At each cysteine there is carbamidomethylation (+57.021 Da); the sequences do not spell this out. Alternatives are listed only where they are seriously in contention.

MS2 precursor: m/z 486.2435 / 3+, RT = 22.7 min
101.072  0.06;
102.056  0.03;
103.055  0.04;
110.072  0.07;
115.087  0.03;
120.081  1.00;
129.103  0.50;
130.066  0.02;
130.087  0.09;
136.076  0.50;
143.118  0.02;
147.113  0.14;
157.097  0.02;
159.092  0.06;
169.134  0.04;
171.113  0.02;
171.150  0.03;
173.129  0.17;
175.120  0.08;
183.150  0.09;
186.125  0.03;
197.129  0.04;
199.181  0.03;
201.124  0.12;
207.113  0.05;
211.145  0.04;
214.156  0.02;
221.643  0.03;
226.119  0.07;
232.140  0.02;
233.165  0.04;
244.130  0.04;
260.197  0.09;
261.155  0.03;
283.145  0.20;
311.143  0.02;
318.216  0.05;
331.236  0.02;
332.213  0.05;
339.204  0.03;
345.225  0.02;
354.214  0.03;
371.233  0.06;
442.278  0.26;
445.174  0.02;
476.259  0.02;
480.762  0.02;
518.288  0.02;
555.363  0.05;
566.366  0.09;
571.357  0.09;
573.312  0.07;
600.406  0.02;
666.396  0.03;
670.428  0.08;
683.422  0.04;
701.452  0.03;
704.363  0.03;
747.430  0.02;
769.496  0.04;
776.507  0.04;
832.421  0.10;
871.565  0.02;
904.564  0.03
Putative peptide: FYADKGAWEELK
Estimated probability: 0.99
PTMs: none | Matched intensity: 56% | Bond coverage: 7 of 11 | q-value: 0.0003 | Protein's organism: Nitrospira moscoviensis | Measured neutral mass: 1455.709 Da
Fragment assignments: 147.113: y1; 260.197: y2; 518.288: y4; 704.363: y5; 832.421: y7; 480.762: y8^2; 311.143: b2; 129.103: y1-H2O; 130.087: y1-NH3; 371.233: y3-H2O; 283.145: a2; 186.125: int. KG; 244.130: int. DK; 445.174: int. WEE; 102.056: immonium E; 120.081: immonium F; 136.076: immonium Y; 159.092: immonium W
Probable co-eluting peptide: LGAKPVPIQIPIGR, 3+, precursor 486.98. Ions: 171.113: b2; 175.120: y1; 232.140: y2; 345.225: y3; 442.278: y4; 555.363: y5; 566.366: b6; 683.422: y6; 776.507: b8; 904.564: b9

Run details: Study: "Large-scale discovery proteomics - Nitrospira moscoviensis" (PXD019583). Organism of origin: Nitrospira moscoviensis. Sample conditions: strain: M-1; genome: NZ_CP011801.1; material: cells; medium: NOB mineral salts medium with nitrite; setting: membrane bioreactor, steady state; extract: membrane protein fraction (DDM solubilised). Digest: trypsin. Acquisition instrument: Q Exactive.